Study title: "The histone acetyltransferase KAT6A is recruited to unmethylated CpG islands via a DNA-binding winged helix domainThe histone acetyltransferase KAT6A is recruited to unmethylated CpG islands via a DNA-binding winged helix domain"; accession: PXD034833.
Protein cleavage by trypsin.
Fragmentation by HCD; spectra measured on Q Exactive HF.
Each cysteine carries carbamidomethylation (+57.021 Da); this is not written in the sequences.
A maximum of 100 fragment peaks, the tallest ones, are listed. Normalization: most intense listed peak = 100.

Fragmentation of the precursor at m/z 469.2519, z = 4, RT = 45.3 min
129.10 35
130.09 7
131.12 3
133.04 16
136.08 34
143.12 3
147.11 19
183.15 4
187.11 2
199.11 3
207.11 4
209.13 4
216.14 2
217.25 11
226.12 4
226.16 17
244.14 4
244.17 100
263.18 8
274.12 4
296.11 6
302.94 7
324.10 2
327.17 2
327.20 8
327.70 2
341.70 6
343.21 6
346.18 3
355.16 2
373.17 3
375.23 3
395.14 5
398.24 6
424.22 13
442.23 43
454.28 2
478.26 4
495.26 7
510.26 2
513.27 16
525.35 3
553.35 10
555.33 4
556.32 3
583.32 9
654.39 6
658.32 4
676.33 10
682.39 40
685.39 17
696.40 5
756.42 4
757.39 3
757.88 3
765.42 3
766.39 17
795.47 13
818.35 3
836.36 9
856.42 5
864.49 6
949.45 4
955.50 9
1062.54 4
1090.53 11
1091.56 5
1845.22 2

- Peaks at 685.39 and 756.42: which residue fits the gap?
  The interval measures 71.03 and matches alanine (A), residue mass 71.04.

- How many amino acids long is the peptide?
  A total of 16 residues.

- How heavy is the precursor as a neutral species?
  Result 1872.978 Da; calc: (m/z − 1.00728) × 4.

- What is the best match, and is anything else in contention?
  VSRPLELCYAPTKDPK
Assignment confidence: 99%

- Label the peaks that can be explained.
  129.10  y1-H2O
130.09  y1-NH3
133.04  C(cam) immonium
136.08  Y immonium
147.11  y1
187.11  b2
199.11  internal-PT
226.16  y2-H2O
244.14  internal-SR
244.17  y2
274.12  internal-LC
296.11  internal-CY-CO
324.10  internal-CY
327.20  internal-PTK
341.70  b6++
343.21  b3
395.14  internal-CYA
398.24  b7++
442.23  internal-PTKD
454.28  internal-SRPL
478.26  b8++
525.35  a5
553.35  b5
682.39  b6
685.39  y6
756.42  y7
757.39  y13-H2O++
757.88  y13-NH3++
766.39  y13++
795.47  b7
955.50  b8

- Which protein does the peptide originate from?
  E3 ubiquitin-protein ligase RING1 (RING1, Q06587), residues 391 to 406.